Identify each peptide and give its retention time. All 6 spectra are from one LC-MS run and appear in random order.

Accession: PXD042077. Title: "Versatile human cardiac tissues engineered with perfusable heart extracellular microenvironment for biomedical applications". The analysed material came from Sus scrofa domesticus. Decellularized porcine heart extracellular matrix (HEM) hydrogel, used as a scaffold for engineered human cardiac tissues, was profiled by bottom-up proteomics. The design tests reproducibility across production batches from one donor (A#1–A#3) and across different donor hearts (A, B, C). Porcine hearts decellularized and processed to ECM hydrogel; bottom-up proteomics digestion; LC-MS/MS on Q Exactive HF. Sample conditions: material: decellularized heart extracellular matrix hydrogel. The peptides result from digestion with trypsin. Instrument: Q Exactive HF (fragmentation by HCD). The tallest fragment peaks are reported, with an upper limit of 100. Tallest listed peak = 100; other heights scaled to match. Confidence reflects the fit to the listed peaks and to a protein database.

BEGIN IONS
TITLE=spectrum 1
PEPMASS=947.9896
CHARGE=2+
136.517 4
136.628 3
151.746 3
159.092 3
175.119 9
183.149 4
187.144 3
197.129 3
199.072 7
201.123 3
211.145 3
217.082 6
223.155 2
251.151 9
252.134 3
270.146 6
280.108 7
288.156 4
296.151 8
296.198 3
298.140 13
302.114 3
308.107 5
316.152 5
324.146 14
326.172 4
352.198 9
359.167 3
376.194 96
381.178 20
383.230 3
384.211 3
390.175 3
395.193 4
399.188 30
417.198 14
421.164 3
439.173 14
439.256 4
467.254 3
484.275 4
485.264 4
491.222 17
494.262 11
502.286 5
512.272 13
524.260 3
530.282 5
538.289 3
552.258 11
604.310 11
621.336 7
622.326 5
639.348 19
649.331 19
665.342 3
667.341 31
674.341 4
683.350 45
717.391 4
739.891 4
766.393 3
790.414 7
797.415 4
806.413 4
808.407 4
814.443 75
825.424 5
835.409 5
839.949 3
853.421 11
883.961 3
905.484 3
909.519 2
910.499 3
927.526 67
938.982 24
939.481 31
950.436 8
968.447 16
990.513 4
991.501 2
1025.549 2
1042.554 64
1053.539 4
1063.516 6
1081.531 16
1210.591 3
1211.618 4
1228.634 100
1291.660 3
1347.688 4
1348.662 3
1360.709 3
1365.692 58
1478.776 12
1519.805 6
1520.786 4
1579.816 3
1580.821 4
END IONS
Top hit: ESVTLHWDLPLIDGGSR
Certainty: 99%
Fragment annotation: 1228.634 (y11), 376.194 (y4), 814.443 (y8), 927.526 (y9), 1042.554 (y10), 1365.692 (y12), 683.350 (y12²⁺), 939.481 (precursor-NH3²⁺), 667.341 (b6), 399.188 (b4-H2O), 938.982 (precursor-H2O²⁺), 639.348 (a6), 649.331 (b6-H2O), 491.222 (y5), 968.447 (b8), 1081.531 (b9), 439.173 (int HWD), 417.198 (b4), 324.146 (int HW), 512.272 (b5-H2O), 298.140 (b3-H2O), 1478.776 (y13), 604.310 (y6), 552.258 (int LHWD), 853.421 (b7), 352.198 (int TLH), 175.119 (y1), 251.151 (int LH), 950.436 (b8-H2O), 296.151 (int HW-CO), 199.072 (b2-H2O), 790.414 (y14²⁺), 217.082 (b2), 1063.516 (b9-H2O), 502.286 (a5), 316.152 (b3), 825.424 (a7), 835.409 (b7-H2O), 530.282 (b5), 1580.821 (y14+i), 439.256 (int DLPL), 739.891 (y13²⁺), 326.172 (int DLP), 183.149 (int LP-CO), 1347.688 (y12-H2O), 1053.539 (a9), 797.415 (y8-NH3), 674.341 (y12-H2O²⁺), 717.391 (y7), 288.156 (a3), 808.407 (b15-H2O²⁺), 1579.816 (y14), 1291.660 (b11), 1348.662 (y12-NH3), 201.123 (int VT), 839.949 (y15²⁺), 910.499 (y9-NH3), 359.167 (y4-NH3), 159.092 (immonium W), 302.114 (int WD), 211.145 (int LP), 909.519 (y9-H2O), 223.155 (int LH-CO)
RT: 43.2 min

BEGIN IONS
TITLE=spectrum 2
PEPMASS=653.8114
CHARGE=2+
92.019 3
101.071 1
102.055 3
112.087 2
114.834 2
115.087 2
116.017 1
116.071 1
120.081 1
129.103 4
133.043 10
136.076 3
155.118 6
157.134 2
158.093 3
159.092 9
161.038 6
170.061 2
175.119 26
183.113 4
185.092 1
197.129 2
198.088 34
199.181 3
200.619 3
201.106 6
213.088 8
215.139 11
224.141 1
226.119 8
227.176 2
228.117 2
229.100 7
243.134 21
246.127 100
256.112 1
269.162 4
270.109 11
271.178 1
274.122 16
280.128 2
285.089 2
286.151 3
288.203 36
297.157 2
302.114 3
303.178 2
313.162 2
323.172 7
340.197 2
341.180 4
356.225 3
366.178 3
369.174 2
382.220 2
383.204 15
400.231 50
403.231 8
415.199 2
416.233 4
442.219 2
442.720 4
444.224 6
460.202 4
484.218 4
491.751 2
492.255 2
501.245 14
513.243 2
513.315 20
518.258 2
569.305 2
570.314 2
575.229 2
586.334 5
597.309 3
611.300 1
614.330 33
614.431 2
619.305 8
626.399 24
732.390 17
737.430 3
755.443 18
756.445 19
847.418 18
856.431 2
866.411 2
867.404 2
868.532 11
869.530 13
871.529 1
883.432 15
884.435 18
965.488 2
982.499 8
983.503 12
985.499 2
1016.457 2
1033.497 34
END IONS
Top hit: C[Carbamidomethyl]IWDLTDDLR
Certainty: 99%
Fragment annotation: 246.127 (a2), 288.203 (y2), 1033.497 (y8), 175.119 (y1), 847.418 (y7), 732.390 (y6), 274.122 (b2), 133.043 (a1), 159.092 (immonium W), 403.231 (y3), 619.305 (y5), 460.202 (b3), 158.093 (y1-NH3), 415.199 (int IWD), 575.229 (b4), 518.258 (y4), 112.087 (immonium R-NH3), 271.178 (y2-NH3), 256.112 (b2-H2O)
RT: 44.4 min

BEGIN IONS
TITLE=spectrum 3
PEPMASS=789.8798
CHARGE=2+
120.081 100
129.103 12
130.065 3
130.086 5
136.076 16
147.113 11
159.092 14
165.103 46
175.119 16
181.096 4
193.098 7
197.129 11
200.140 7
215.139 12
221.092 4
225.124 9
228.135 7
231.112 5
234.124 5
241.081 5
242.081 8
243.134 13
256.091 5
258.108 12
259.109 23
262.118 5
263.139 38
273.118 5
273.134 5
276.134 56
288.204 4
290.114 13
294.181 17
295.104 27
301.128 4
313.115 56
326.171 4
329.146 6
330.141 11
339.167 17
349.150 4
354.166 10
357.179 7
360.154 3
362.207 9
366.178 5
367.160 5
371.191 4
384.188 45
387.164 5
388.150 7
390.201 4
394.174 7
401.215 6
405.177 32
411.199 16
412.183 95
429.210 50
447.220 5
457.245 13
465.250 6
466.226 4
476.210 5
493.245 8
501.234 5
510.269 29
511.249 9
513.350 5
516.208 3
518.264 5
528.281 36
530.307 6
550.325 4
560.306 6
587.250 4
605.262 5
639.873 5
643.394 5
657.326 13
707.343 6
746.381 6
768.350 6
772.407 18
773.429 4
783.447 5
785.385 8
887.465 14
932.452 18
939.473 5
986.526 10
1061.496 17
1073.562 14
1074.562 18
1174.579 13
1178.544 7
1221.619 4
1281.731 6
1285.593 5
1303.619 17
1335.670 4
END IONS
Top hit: FQELEFQEAYFK
Certainty: 99%
Fragment annotation: 120.081 (immonium F), 276.134 (b2), 384.188 (y6-H2O²⁺), 528.281 (y4), 405.177 (b3), 510.269 (y4-H2O), 259.109 (b2-NH3), 932.452 (y7), 294.181 (y2), 1061.496 (y8), 1303.619 (y10), 136.076 (immonium Y), 1174.579 (y9), 657.326 (y5), 457.245 (y3), 129.103 (y1-H2O), 147.113 (y1), 785.385 (y6), 388.150 (b3-NH3), 329.146 (int QEA), 768.350 (y6-NH3), 707.343 (y11-H2O²⁺), 387.164 (b3-H2O), 130.086 (y1-NH3), 501.234 (b4-NH3), 518.264 (b4), 390.201 (int LEF), 371.191 (int QEL)
RT: 41.3 min

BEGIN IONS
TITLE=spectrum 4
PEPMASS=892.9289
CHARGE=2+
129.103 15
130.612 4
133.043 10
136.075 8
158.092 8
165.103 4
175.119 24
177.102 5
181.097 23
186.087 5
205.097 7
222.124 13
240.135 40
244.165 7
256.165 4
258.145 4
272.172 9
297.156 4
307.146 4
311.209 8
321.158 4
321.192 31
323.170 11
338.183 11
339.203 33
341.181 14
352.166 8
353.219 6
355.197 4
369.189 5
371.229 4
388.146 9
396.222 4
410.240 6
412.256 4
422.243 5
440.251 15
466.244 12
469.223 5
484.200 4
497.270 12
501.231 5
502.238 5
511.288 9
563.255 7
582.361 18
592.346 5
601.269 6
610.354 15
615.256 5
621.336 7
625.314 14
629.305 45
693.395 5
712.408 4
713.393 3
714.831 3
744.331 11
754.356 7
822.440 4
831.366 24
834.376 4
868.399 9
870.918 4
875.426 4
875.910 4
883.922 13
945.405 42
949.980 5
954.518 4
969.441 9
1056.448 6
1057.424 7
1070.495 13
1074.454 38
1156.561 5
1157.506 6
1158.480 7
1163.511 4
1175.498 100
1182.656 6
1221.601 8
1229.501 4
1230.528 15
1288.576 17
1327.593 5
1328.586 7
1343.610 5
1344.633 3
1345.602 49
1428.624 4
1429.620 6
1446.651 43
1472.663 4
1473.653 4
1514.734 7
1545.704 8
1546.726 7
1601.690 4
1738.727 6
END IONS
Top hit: [Gln->pyro-Glu]-QKVTGLTENSDYQYR
Certainty: 99%
Fragment annotation: 1175.498 (y9), 1345.602 (y11), 629.305 (y4), 1446.651 (y12), 945.405 (y7), 240.135 (b2), 1074.454 (y8), 339.203 (b3), 321.192 (b3-H2O), 175.119 (y1), 831.366 (y6), 582.361 (a6), 1288.576 (y10), 610.354 (b6), 440.251 (b4), 883.922 (precursor-H2O²⁺), 222.124 (b2-H2O), 497.270 (b5), 466.244 (y3), 744.331 (y5), 338.183 (y2), 158.092 (y1-NH3), 311.209 (a3), 1545.704 (y13), 136.075 (immonium Y), 1158.480 (y9-NH3), 1057.424 (y8-NH3), 1328.586 (y11-NH3), 1429.620 (y12-NH3), 1056.448 (y8-H2O), 1156.561 (b11), 592.346 (b6-H2O), 693.395 (b7-H2O), 1327.593 (y11-H2O), 422.243 (b4-H2O), 1428.624 (y12-H2O), 412.256 (a4), 822.440 (b8-H2O), 371.229 (int VTGL), 258.145 (int VTG), 321.158 (y2-NH3), 714.831 (y12-H2O²⁺)
RT: 34.1 min

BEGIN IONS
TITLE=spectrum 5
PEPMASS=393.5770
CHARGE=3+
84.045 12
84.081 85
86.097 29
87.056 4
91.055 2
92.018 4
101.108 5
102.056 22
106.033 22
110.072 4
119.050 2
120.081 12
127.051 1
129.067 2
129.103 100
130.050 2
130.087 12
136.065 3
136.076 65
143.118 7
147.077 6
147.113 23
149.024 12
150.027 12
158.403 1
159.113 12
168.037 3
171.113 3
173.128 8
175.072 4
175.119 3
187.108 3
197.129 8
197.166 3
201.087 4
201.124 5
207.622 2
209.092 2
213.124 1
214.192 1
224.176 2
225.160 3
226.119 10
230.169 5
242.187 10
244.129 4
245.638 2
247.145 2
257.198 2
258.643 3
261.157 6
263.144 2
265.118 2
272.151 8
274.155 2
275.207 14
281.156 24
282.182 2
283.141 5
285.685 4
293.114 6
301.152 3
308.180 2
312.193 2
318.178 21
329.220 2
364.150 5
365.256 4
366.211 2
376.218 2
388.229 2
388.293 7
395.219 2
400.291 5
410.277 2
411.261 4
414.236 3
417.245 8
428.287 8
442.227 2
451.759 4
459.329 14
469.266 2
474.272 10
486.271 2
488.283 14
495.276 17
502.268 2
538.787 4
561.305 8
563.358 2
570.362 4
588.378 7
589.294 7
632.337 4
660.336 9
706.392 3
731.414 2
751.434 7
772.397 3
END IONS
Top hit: KLSVYEALKK
Certainty: 99%
Fragment annotation: 129.103 (y1-H2O), 84.081 (immonium K-NH3), 136.076 (immonium Y), 86.097 (immonium L/I), 147.113 (y1), 102.056 (immonium E), 459.329 (y4), 275.207 (y2), 84.045 (immonium E-H2O), 130.087 (y1-NH3), 242.187 (b2), 417.245 (y7-NH3²⁺), 428.287 (b4), 588.378 (y5), 388.293 (y3), 751.434 (y6), 230.169 (y4²⁺), 400.291 (a4), 364.150 (int YEA), 101.108 (a1), 411.261 (b4-NH3), 570.362 (y5-H2O), 285.685 (y5-H2O²⁺), 225.160 (b2-NH3), 257.198 (y2-H2O), 224.176 (b2-H2O), 329.220 (b3), 312.193 (b3-NH3), 410.277 (b4-H2O), 376.218 (y6²⁺), 214.192 (a2)
RT: 28.9 min

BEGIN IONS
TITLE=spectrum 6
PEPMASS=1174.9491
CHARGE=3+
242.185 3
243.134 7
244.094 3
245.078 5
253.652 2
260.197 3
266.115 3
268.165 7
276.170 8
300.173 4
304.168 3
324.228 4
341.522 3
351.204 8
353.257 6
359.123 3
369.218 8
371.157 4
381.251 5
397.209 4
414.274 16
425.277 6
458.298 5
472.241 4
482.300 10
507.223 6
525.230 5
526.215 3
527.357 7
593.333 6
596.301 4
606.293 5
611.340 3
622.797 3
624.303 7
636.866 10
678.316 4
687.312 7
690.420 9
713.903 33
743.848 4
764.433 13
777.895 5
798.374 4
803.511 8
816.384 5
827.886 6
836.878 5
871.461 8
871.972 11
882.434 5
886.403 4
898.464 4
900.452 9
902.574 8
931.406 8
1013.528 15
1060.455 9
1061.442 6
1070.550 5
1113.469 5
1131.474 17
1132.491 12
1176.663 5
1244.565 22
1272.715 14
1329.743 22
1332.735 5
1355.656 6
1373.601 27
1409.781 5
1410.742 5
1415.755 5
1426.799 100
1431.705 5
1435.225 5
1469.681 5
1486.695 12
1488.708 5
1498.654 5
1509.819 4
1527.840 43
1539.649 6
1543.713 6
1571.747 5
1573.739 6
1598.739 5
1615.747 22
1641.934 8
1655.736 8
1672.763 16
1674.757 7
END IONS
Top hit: KLDDQSEDEALELEGPLITPGPGTDVLYIGPLK
Certainty: 99%
Fragment annotation: 1426.799 (y14), 1527.840 (y15), 713.903 (y14²⁺), 1373.601 (b12), 1329.743 (y13), 1244.565 (b11), 1615.747 (b14), 1131.474 (b10), 1672.763 (b15), 414.274 (y4), 1272.715 (y12), 764.433 (y15²⁺), 1486.695 (b13), 636.866 (y12²⁺), 690.420 (y6), 1060.455 (b9), 931.406 (b8), 803.511 (y7), 902.574 (y8), 1655.736 (b15-NH3), 527.357 (y5), 687.312 (b12²⁺), 268.165 (int GPL), 243.134 (int LE), 827.886 (b15-H2O²⁺), 425.277 (int PLIT), 1469.681 (b13-NH3), 1409.781 (y14-NH3), 836.878 (b15²⁺), 381.251 (int GPLI), 525.230 (int PGPGTD), 245.078 (int ED), 1598.739 (b14-NH3), 816.384 (b7), 1113.469 (b10-H2O), 371.157 (int PGTD), 1509.819 (y15-H2O), 472.241 (b4), 397.209 (int LEGP), 798.374 (b7-H2O), 743.848 (b13²⁺), 324.228 (int PLI), 260.197 (y2), 359.123 (int DDQ), 622.797 (b11²⁺), 244.094 (int DQ), 242.185 (b2)
RT: 47.0 min